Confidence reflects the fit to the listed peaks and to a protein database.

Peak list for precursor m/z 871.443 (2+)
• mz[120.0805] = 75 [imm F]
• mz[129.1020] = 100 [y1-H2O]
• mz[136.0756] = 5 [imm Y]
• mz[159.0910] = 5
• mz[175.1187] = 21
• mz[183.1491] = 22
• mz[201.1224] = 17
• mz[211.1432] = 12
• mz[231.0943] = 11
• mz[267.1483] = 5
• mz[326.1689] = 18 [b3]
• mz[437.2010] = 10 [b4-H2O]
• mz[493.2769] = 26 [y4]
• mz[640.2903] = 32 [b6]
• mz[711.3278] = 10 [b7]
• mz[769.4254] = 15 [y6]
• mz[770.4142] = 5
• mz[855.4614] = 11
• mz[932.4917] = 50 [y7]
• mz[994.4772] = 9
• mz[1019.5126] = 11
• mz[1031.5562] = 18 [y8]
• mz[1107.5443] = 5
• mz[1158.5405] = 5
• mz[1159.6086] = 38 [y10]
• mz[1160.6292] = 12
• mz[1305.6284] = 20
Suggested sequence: (pyro)-QITEQGAVYYIAQFK
Assignment confidence: 0.99
PTMs: cyclisation to pyroglutamate on the N-terminus; Matched intensity: 70%; Backbone bonds with an ion: 7 of 14; Protein: DUF4426 domain-containing protein (PP_5099, Q88CT1); Residues: 98-112; Species: Pseudomonas putida; Residues the ladder does not order: Q1-T3, E4-Q5, Y10-I11, A12-K15

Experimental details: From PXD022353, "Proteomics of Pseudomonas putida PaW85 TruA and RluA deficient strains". Organism: Pseudomonas putida KT2440. Sample details: strain: PaW85 (KT2440 isogenic); material: whole cells; genotype: wild type; medium: M9 glucose + casamino acids; time: mid-log phase. Cleaved with trypsin. Instrument = LTQ Orbitrap XL.